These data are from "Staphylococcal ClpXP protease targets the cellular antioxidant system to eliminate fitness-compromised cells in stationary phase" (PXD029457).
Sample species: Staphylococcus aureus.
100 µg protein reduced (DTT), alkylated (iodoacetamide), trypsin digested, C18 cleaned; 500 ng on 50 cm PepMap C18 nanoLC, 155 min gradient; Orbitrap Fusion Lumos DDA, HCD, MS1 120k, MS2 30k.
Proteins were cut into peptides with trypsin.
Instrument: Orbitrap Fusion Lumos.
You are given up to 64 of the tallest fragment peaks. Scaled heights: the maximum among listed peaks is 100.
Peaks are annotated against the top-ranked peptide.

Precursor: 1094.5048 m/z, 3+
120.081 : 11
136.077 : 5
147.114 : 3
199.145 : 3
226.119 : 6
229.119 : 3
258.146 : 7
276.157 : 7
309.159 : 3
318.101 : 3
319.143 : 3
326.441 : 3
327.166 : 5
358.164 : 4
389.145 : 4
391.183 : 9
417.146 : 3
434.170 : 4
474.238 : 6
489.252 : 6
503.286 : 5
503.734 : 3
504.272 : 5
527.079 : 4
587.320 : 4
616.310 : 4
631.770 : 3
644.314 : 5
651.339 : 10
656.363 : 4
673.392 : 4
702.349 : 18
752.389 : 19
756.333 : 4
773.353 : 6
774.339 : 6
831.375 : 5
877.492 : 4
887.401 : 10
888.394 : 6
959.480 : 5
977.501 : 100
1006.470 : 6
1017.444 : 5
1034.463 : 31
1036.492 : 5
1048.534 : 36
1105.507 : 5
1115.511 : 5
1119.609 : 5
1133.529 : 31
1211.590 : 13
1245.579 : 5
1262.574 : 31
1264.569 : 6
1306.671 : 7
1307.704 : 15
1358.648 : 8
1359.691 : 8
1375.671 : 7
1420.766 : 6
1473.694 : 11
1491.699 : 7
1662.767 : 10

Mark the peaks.
mz,ion
120.081,F immonium
136.077,Y immonium
147.114,y(1)
226.119,int. PQ
229.119,int. VE
258.146,y(2)-H2O
276.157,y(2)
309.159,int. PQT-H2O
319.143,int. NGF
327.166,int. PQT
358.164,int. ELD
391.183,y(3)
434.170,int. DNGF
474.238,int. PQTF
489.252,y(8)^2
504.272,y(4)
587.320,int. PQTFL
616.310,a(5)
644.314,b(5)
651.339,y(5)
702.349,int. PQTFLD
752.389,y(6)
773.353,b(6)
831.375,b(14)^2
887.401,b(7)
959.480,y(8)-H2O
977.501,y(8)
1006.470,a(8)
1017.444,b(8)-NH3
1034.463,b(8)
1048.534,y(9)
1115.511,b(9)-H2O
1133.529,b(9)
1211.590,y(10)
1262.574,b(10)
1358.648,y(11)
1375.671,b(11)
1473.694,y(12)

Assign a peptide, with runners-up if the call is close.
LTYEHENFVELDNGFDFYAPQTFLDEK (confidence 99%)

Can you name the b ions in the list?
b5, b6, b7, b8, b9, b10, b11 and b14.

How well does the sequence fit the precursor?
The computed m/z is 1094.5032; the error is therefore +1.5 ppm.